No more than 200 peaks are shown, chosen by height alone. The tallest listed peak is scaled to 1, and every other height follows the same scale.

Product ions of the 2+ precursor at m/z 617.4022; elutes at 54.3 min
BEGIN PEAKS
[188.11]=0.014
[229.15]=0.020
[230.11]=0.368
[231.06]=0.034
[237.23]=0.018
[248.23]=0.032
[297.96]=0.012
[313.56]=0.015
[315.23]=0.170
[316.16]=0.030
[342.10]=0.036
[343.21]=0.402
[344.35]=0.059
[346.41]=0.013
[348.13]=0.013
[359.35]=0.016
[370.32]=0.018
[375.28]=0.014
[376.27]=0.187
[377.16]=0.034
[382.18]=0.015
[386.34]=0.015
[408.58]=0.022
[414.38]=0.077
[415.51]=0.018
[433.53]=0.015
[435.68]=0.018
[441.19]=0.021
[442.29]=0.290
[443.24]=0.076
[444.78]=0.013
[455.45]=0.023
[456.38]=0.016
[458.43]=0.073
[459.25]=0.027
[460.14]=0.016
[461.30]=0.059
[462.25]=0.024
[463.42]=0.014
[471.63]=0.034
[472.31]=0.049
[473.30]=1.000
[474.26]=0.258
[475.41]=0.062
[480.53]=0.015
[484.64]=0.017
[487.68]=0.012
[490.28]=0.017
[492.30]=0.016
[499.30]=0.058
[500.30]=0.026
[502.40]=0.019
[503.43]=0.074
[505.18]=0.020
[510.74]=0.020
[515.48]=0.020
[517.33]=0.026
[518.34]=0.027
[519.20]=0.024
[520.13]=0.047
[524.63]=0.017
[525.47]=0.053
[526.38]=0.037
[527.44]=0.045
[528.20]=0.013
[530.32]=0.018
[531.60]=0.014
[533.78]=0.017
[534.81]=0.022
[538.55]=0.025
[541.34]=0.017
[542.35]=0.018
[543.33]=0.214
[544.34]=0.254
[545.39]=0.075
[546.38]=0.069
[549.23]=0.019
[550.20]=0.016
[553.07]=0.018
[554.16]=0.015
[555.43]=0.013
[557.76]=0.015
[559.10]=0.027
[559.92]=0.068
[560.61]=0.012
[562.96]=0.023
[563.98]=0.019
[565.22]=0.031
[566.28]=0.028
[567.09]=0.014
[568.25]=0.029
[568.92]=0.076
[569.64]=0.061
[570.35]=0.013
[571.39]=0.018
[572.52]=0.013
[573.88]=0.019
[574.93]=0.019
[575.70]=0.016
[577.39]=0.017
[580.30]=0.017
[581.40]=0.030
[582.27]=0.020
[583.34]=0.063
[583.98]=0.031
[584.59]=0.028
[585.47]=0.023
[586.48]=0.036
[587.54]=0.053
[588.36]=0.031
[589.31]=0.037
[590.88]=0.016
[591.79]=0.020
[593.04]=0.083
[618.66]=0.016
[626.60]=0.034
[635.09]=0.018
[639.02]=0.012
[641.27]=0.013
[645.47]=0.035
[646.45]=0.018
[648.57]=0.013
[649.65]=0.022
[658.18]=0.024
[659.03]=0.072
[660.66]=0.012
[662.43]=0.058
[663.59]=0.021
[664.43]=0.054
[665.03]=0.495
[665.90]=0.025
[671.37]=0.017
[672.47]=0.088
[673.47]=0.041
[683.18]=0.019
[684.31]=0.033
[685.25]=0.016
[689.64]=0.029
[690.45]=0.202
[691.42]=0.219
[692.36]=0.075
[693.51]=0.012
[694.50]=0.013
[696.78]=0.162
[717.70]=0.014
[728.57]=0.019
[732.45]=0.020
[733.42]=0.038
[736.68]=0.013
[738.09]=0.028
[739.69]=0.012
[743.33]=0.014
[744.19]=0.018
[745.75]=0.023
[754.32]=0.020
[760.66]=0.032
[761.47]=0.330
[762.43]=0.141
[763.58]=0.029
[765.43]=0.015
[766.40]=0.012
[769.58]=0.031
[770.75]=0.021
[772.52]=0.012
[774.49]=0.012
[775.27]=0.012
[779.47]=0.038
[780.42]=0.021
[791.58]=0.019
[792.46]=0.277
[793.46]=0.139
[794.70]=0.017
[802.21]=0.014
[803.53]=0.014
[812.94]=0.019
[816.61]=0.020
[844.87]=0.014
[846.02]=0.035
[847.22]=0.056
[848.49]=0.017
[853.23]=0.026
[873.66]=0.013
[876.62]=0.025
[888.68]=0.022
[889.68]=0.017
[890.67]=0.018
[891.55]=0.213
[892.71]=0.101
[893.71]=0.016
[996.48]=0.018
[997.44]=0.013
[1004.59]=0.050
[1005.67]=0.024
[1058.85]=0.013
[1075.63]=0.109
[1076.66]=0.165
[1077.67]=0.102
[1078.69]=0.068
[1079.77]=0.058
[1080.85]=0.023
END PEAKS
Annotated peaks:
ion	m/z
y2	473.30
b1	343.21
b5	761.47
b2	442.29
y5	792.46
y2 M+1	474.26
y3	544.34
y4	691.42
b3	543.33
y6	891.55
b4	690.45
y1	376.27
a1	315.23
b5 M+1	762.43
y5 M+1	793.46
y6 M+1	892.71
b4-H2O	672.47
a2	414.38
b2 M+1	443.24
y4 M+1	692.36
y3 M+1	545.39
b4-H2O M+1	673.47
y1 M+1	377.16
Leading candidate: (+229.16)-LVTFAPK(+229.16)
P(correct): 99%
Runners-up: none
Elemental formula: C54[13C]8H102N10[15N]2O13
Explained intensity: 45%
Backbone bonds with an ion: 6 of 6
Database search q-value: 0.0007
Precursor neutral mass: 1232.790 Da
Order taken from the database: none

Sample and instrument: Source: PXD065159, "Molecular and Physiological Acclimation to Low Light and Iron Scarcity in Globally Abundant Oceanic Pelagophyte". Source species: Pelagomonas calceolata. Proteolysis: trypsin. Instrument: LTQ Orbitrap Velos (fragmentation by CID). The fragment scans are low resolution (about ±0.5 m/z).